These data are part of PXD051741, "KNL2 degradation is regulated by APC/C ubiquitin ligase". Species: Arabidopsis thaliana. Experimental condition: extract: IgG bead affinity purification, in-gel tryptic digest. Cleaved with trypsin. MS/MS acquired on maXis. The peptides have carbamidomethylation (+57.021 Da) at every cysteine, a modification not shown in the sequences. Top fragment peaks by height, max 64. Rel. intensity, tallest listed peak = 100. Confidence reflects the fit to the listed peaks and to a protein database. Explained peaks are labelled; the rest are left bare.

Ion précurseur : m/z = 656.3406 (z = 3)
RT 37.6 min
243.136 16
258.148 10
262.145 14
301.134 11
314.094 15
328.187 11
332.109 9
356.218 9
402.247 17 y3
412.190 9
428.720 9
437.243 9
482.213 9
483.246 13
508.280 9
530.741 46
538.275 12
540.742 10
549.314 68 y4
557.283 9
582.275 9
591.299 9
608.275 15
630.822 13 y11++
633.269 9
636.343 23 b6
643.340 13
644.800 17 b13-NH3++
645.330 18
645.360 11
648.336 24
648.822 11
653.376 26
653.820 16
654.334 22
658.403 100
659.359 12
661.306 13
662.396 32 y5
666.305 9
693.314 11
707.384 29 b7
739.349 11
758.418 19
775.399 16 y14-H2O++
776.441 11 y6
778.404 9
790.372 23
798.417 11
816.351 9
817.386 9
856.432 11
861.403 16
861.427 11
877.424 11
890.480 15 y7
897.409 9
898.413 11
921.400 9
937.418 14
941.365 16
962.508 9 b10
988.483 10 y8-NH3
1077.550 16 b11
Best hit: AQTVHVAPSADNNLFQVR (90%)
Elemental formula: C85H135N27O27 | Theoretical neutral mass: 1966.0021 Da | Protein: (thale cress) hypothetical protein (At3g05850, A0A384KT86) | Position in protein: 628-645 | Measured neutral mass: 1966.000 Da